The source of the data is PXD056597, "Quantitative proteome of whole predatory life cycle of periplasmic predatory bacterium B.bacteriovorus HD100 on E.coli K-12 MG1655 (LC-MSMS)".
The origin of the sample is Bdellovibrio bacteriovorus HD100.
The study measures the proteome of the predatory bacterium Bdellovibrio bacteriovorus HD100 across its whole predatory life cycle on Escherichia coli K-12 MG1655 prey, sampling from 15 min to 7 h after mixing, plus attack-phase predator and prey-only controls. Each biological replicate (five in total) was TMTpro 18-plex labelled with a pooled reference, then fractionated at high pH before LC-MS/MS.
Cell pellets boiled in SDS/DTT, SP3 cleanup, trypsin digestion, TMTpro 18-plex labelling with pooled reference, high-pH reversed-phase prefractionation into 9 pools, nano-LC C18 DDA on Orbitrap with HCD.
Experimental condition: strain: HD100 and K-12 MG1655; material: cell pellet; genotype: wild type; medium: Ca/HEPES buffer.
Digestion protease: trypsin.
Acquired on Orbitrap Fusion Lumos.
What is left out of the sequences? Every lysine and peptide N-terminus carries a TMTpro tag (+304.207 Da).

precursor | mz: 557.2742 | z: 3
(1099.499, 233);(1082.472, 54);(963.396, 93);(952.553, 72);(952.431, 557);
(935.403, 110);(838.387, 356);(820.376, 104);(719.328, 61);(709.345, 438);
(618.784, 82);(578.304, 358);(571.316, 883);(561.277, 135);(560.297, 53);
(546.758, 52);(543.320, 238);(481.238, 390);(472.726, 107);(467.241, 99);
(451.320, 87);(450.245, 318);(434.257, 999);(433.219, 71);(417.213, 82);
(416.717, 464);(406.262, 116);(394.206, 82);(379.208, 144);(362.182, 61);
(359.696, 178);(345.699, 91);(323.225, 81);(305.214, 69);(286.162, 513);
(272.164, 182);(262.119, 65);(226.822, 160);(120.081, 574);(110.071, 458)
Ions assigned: imm. H = 110.071, imm. F = 120.081, internal-FN = 262.119, b2²⁺ = 286.162, whole tag = 305.214, b3²⁺ = 359.696, y3-NH3 = 362.182, y3 = 379.208, a1 = 406.262, b4²⁺ = 416.717, y4-NH3 = 433.219, b1 = 434.257, y4 = 450.245, b5-NH3²⁺ = 472.726, b5²⁺ = 481.238, a2 = 543.320, b6²⁺ = 546.758, y5-NH3 = 561.277, b2 = 571.316, y5 = 578.304, y10²⁺ = 618.784, y6 = 709.345, y7-H2O = 820.376, y7 = 838.387, y8-NH3 = 935.403, y8 = 952.431, y9-NH3 = 1082.472, y9 = 1099.499
Putative peptide: EHFNEMQAGFR
Estimated probability: 99%
Alternative assignments: none close
Modifications: only the fixed ones
Mass error: +0.3 ppm
Bond coverage: 8 of 10
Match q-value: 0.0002
Protein: Uncharacterized protein (Bd0334, Q6MQW8)
Protein positions: 303-313
Protein's organism: Bdellovibrio bacteriovorus
Order not fixed by the main ion series: G9-R11